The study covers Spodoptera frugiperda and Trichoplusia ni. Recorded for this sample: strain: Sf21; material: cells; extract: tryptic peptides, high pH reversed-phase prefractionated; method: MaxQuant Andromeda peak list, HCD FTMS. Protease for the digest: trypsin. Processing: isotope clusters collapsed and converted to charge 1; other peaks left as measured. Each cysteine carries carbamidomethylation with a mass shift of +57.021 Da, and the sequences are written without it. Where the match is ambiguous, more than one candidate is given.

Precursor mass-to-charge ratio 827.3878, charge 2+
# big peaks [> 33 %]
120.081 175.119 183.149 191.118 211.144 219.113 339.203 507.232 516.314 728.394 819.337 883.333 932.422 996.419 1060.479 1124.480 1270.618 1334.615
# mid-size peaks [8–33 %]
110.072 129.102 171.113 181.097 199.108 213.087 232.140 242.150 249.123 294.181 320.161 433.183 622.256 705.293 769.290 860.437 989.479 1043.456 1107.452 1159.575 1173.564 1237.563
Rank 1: AFTPLQLNM[Oxidation]DGW[Dioxidation]GR (prob. 0.90)
Modifications: oxidation on M9 and dioxidation on W12; Theoretical neutral mass: 1652.7617 Da; Mass error: -0.4 ppm; Explained intensity: 83%; Bonds covered: 11 of 13; Residues the ladder does not order: A1-F2, G11-W12
Peak annotations: imm(F) (120.08); internal TP-CO (171.11); y1 (175.12); internal TP-H2O (181.10); internal PL-CO (183.15); a2 (191.12); internal TP (199.11); internal PL (211.14); b2 (219.11); y2 (232.14); internal LQ (242.15); internal FT (249.12); b3 (320.16); internal PLQ (339.20); y3-NH3 (433.18); y4 (507.23); y5 (622.26); y6-CH4SO (705.29); y6 (769.29); y7-CH4SO (819.34); y7 (883.33); y8-CH4SO (932.42); y8 (996.42); y9-CH4SO (1060.48); y9-NH3 (1107.45); y9 (1124.48); y10-CH4SO (1173.56); y10 (1237.56); y11-CH4SO (1270.62); y11 (1334.62)